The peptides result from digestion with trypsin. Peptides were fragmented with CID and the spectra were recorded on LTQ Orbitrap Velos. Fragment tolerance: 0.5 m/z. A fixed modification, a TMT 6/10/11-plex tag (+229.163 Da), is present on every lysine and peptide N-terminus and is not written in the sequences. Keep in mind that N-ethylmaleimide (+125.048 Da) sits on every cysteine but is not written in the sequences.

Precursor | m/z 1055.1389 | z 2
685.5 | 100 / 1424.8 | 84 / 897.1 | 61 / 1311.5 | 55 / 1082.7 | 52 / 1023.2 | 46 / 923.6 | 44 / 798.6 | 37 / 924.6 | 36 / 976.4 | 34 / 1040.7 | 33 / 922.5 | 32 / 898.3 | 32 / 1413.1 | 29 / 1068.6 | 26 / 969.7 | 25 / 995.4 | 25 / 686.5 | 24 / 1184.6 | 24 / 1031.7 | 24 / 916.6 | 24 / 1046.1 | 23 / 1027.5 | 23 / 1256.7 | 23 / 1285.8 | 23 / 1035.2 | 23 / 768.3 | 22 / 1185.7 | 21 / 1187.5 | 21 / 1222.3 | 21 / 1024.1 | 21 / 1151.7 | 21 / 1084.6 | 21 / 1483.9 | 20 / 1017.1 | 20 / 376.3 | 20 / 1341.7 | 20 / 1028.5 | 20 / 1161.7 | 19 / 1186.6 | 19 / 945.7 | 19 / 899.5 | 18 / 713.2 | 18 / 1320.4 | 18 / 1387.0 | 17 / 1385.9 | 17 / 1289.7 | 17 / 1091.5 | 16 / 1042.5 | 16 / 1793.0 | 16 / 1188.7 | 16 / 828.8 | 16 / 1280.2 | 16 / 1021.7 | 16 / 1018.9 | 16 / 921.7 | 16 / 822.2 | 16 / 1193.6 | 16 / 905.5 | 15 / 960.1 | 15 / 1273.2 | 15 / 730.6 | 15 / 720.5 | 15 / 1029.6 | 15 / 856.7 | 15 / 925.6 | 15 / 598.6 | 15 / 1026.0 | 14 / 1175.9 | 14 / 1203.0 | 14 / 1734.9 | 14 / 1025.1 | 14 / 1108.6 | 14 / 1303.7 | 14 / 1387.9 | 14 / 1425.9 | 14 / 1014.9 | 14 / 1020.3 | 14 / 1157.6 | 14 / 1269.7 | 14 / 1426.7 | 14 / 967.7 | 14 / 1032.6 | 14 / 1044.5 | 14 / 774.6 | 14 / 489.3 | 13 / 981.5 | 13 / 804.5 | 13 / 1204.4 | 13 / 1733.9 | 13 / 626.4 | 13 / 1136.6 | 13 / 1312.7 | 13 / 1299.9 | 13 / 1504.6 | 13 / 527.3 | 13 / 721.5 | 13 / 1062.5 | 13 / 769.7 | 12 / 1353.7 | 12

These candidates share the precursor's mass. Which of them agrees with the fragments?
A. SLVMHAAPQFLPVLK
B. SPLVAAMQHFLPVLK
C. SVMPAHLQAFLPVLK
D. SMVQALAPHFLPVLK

B; SPLVAAMQHFLPVLK. Matched b and y ions per candidate: 12 for A, 20 for B, 12 for C and 14 for D.

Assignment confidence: 99%
What each peak is: 376.3 -> y1, 489.3 -> y2, 685.5 -> y4, 798.6 -> y5, 945.7 -> y6, 1082.7 -> y7, 1341.7 -> y9, 1483.9 -> y11, 1793.0 -> y14, 897.1 -> y14++, 527.3 -> b3, 626.4 -> b4, 899.5 -> b7, 1424.8 -> b11, 1046.1 -> precursor-H2O++, 686.5 -> y4 M+1, 1425.9 -> b11 M+1